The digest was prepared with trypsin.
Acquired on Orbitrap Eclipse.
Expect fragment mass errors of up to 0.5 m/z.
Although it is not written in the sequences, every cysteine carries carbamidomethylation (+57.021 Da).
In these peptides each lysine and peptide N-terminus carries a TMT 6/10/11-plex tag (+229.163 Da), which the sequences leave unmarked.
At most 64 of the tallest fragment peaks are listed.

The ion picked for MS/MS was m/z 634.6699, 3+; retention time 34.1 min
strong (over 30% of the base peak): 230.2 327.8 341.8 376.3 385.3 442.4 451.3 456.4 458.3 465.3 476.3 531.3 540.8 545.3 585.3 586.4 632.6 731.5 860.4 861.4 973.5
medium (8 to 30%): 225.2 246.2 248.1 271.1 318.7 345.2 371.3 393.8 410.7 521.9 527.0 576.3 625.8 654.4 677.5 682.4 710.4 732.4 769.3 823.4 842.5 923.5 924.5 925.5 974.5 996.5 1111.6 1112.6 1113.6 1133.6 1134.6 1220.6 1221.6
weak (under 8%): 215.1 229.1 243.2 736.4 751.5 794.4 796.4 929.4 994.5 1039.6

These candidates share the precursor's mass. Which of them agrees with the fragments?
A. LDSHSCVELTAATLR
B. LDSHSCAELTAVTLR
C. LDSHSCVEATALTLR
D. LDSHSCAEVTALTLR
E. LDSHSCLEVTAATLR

Final answer: E, LDSHSCLEVTAATLR. For the b and y ions, the match counts are 14 for A, 12 for B, 11 for C, 12 for D and 18 for E.

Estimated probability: 0.99
Ions assigned: y2-NH3 = 271.1, b4²⁺ = 341.8, y3-H2O = 371.3, b5²⁺ = 385.3, b2 = 458.3, b6²⁺ = 465.3, b7²⁺ = 521.9, y5 = 531.3, b3 = 545.3, b8²⁺ = 586.4, y6 = 632.6, a4 = 654.4, b10-H2O²⁺ = 677.5, b4 = 682.4, y7 = 731.5, y7 iso1 = 732.4, b5-H2O = 751.5, b5 = 769.3, y8-H2O = 842.5, y8 = 860.4, y8 iso1 = 861.4, b6 = 929.4, y9 = 973.5, y9 iso1 = 974.5, y10 = 1133.6, y10 iso1 = 1134.6, y11 = 1220.6, y11 iso1 = 1221.6